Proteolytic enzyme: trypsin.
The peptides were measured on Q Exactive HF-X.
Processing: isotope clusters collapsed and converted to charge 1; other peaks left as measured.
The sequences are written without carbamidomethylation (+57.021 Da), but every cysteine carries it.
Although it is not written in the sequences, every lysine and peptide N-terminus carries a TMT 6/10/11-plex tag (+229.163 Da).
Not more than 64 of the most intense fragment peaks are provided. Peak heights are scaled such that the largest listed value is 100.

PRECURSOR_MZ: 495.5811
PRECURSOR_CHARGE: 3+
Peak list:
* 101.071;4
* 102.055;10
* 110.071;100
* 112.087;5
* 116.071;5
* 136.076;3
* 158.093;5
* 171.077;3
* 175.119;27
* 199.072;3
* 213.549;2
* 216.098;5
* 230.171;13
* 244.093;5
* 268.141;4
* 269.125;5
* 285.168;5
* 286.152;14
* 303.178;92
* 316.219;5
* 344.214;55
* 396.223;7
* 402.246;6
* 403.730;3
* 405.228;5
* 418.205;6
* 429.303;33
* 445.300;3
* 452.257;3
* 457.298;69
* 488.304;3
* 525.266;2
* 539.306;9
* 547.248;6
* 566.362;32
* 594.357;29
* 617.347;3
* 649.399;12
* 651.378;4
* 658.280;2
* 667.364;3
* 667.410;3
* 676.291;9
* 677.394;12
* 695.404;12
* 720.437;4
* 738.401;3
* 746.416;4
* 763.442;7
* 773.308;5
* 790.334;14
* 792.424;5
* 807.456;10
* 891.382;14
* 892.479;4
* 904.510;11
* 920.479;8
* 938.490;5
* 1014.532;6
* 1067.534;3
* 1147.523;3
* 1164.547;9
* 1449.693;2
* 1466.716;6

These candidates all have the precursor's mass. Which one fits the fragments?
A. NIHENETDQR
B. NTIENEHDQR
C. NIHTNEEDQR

Choose C, NIHTNEEDQR. The matched b and y ions number 8 for A, 5 for B and 14 for C.

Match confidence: 0.99
Fragment ions:
* 175.119 = y1
* 303.178 = y2
* 418.205 = y3
* 547.248 = y4
* 676.291 = y5
* 790.334 = y6
* 891.382 = y7
* 344.214 = b1
* 457.298 = b2
* 594.357 = b3
* 695.404 = b4
* 405.228 = b5 2+
* 938.490 = b6
* 1067.534 = b7
* 158.093 = y1-NH3
* 285.168 = y2-H2O
* 286.152 = y2-NH3
* 658.280 = y5-H2O
* 773.308 = y6-NH3
* 677.394 = b4-H2O
* 792.424 = b5-NH3
* 396.223 = b5-H2O 2+
* 920.479 = b6-H2O
* 525.266 = b7-H2O 2+
* 1164.547 = b8-H2O
* 316.219 = a1
* 429.303 = a2
* 566.362 = a3
* 667.410 = a4
* 216.098 = int. TN
* 244.093 = int. NE
* 101.071 = imm Q
* 102.055 = imm E
* 110.071 = imm H
* 112.087 = imm R-NH3
* 230.171 = cleaved tag